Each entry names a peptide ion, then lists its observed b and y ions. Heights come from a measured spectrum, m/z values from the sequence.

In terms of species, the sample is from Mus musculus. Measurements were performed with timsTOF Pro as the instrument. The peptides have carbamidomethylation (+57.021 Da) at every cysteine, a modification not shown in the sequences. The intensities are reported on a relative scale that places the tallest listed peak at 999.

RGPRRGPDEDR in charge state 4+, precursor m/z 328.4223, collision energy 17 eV
• 311.183 → 180 b3
• 312.196 → 694 b5^2
• 344.648 → 449 y6^2
• 389.233 → 604 b7^2
• 419.188 → 999 y3
• 422.699 → 347 y7^2
• 467.284 → 281 b4
• 534.215 → 539 y4
• 631.268 → 407 y5
• 688.290 → 694 y6

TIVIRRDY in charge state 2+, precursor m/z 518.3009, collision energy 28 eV
• 297.108 → 342 y2
• 314.207 → 999 b3
• 427.292 → 848 b4
• 453.209 → 575 y3
• 583.393 → 630 b5
• 609.310 → 575 y4
• 722.394 → 520 y5
• 739.494 → 506 b6
• 821.463 → 821 y6
• 934.547 → 274 y7

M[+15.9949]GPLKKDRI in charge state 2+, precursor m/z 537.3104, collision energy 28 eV
• 302.117 → 191 b3
• 403.230 → 483 y3
• 415.201 → 211 b4
• 531.325 → 704 y4
• 543.296 → 373 b5
• 659.420 → 999 y5
• 671.391 → 29 b6
• 772.504 → 311 y6
• 786.418 → 324 b7
• 869.557 → 188 y7
• 926.578 → 276 y8

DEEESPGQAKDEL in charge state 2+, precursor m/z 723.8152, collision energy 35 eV
• 374.119 → 999 b3
• 503.162 → 285 b4
• 504.266 → 661 y4
• 575.304 → 753 y5
• 590.194 → 753 b5
• 760.384 → 882 y7
• 857.436 → 973 y8
• 943.364 → 480 b9
• 944.468 → 661 y9